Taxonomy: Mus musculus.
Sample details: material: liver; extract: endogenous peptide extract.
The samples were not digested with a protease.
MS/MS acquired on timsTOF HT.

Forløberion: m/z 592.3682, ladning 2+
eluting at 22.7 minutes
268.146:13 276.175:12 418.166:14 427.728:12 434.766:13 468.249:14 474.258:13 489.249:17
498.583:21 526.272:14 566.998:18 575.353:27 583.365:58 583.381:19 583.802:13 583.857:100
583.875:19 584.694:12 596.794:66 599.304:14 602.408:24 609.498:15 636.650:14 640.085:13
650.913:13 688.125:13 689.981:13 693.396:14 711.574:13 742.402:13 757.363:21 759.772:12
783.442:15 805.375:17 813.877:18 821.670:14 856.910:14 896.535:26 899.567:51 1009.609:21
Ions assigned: 583.365 -> prec-H2O++; 583.857 -> prec-NH3++; 783.442 -> b7; 896.535 -> b8; 899.567 -> y8; 1009.609 -> b9
What it could be:
* QRAQVSLLIR, probability 90%
Chemical formula: C51H94N18O14 | Theoretical neutral mass: 1182.7197 Da | Mass error: +1.8 ppm | Bonds covered: 4 of 9 | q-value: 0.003 | Neutral mass: 1182.722 Da | Stretches of unproven order: Q1-R2, A3-L7